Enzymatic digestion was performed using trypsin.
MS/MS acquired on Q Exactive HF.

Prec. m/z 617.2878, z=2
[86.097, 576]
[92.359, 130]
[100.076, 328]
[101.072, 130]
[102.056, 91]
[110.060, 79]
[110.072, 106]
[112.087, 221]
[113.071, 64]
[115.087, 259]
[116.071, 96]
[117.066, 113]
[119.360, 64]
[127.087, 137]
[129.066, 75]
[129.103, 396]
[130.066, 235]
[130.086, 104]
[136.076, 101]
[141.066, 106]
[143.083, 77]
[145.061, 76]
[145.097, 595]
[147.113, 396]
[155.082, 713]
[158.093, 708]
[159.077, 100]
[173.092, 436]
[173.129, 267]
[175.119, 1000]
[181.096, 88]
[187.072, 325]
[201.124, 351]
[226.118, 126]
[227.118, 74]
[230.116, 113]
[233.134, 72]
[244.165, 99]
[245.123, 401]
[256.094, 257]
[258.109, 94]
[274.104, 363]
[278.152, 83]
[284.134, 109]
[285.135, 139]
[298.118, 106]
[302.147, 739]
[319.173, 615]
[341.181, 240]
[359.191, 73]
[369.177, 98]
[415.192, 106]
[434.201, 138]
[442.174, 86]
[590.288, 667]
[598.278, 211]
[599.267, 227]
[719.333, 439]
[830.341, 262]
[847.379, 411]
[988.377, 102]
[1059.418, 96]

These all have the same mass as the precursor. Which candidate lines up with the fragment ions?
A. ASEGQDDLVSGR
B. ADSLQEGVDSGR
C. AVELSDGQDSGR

Select B (ADSLQEGVDSGR).

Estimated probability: 0.99
Ion assignments: 86.097 (imm(L/I)) | 101.072 (imm(Q)) | 102.056 (imm(E)) | 112.087 (imm(R-NH3)) | 117.066 (SG-CO internal) | 145.061 (SG internal) | 158.093 (y1-NH3) | 159.077 (a2) | 173.129 (SL-CO internal) | 175.119 (y1) | 187.072 (b2) | 201.124 (SL internal) | 230.116 (QE-CO internal) | 256.094 (b3-H2O) | 258.109 (QE internal) | 274.104 (b3) | 302.147 (y3-NH3) | 319.173 (y3) | 369.177 (b4-H2O) | 415.192 (y8-H2O++) | 434.201 (y4) | 590.288 (y6) | 719.333 (y7)